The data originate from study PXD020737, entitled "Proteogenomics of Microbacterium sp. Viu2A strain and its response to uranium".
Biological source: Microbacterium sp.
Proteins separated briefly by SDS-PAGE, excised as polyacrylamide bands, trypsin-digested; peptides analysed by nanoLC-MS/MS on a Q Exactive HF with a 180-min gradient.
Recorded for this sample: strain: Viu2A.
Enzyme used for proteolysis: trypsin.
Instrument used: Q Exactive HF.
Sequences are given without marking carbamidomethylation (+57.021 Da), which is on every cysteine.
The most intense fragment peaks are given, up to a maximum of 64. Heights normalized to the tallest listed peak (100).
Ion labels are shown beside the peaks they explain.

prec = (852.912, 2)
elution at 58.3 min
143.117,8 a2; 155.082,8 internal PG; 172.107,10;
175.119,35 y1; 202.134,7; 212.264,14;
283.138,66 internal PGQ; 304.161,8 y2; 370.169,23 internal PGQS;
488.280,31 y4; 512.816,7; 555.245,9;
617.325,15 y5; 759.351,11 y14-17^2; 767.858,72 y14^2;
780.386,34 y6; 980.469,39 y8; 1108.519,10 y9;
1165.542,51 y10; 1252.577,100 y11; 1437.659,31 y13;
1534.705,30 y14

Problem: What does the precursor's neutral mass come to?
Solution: It is 1703.809 Da, since (m/z − 1.00728) × 2 gives that value.

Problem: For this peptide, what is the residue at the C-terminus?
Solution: Arginine (R).

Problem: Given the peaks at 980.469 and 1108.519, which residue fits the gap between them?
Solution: Measured gap 128.050 versus residue mass 128.059: a match to glutamine (Q).

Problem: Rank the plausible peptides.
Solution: {"VAPGQSGQEAYEALER": 0.99}

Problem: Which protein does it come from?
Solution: Dipeptidase (F6W70_10240, A0AAD3X5J0, Microbacterium maritypicum), residues 338 to 353.